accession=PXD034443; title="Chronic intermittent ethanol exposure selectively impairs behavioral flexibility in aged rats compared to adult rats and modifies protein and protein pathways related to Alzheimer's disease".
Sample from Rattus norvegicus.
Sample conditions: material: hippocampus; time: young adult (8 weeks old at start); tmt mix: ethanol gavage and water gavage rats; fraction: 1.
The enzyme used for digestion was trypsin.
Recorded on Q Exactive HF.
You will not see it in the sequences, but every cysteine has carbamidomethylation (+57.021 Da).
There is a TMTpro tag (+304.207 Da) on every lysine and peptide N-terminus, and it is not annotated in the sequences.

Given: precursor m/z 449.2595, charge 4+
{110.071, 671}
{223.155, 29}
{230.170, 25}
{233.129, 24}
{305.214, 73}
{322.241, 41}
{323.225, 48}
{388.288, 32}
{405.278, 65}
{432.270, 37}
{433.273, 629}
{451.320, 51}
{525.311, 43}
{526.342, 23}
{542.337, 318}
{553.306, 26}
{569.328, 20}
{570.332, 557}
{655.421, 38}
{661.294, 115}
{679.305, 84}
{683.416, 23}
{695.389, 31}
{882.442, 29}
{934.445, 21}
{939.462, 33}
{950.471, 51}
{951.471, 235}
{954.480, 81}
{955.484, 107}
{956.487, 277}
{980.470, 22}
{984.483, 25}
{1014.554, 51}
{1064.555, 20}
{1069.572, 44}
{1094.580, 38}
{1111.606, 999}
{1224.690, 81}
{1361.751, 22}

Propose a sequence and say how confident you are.
QHIPYREDK
Match confidence: near certain

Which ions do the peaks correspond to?
imm. H: 110.071
whole tag: 305.214
a1: 405.278
b1: 433.273
y1: 451.320
a2: 542.337
b2-NH3: 553.306
b2: 570.332
a3: 655.421
int PYRED: 661.294
b3: 683.416
y3: 695.389
y5: 1014.554
y6-NH3: 1094.580
y6: 1111.606
y7: 1224.690
y8: 1361.751

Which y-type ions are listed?
y1, y3, y5, y6, y7 and y8.

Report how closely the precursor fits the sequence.
The calculated m/z equals 449.2593; accordingly, the error equals +0.4 ppm.

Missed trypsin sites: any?
The number of missed sites is 1: after R6.

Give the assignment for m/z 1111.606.
The annotation at m/z 1111.606 is y6, which stands for the last 6 residues (PYREDK), charge 1+.